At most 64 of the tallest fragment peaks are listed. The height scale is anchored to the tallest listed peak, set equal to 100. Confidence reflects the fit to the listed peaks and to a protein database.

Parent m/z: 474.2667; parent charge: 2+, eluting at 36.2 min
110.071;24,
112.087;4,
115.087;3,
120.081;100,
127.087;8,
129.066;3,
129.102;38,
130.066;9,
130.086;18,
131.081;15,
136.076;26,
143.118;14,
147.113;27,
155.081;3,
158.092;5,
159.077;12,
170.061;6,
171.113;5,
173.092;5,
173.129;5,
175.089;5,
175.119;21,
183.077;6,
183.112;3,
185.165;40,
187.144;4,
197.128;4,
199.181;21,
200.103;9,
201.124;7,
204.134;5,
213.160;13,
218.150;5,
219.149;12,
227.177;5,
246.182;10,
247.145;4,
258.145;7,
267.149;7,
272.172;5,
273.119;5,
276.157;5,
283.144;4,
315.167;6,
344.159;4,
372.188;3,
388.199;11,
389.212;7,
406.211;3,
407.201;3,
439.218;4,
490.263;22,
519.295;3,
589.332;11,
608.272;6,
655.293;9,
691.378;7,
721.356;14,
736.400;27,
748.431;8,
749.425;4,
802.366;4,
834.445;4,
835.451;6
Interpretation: IILSNMEK, probability 99%
Molecular formula: C41H74N10O13S; Calculated mass: 946.5158 Da; Precursor error: +3.3 ppm; Matched intensity: 21%; Bonds covered: 6 of 7; Taxon: Oryctolagus cuniculus; Residues whose order the peaks leave open: S4-N5
Fragment matches: 129.102 y1-H2O | 130.086 y1-NH3 | 147.113 y1 | 199.181 a2 | 227.177 b2 | 258.145 y2-H2O | 276.157 y2 | 407.201 y3 | 608.272 y5 | 721.356 y6 | 834.445 y7

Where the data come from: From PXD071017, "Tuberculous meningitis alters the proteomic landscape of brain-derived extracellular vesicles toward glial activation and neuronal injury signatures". Sample species: Oryctolagus cuniculus. Experimental condition: material: brain-derived extracellular vesicles. Proteins were cut into peptides with trypsin. MS used: Orbitrap Exploris 240.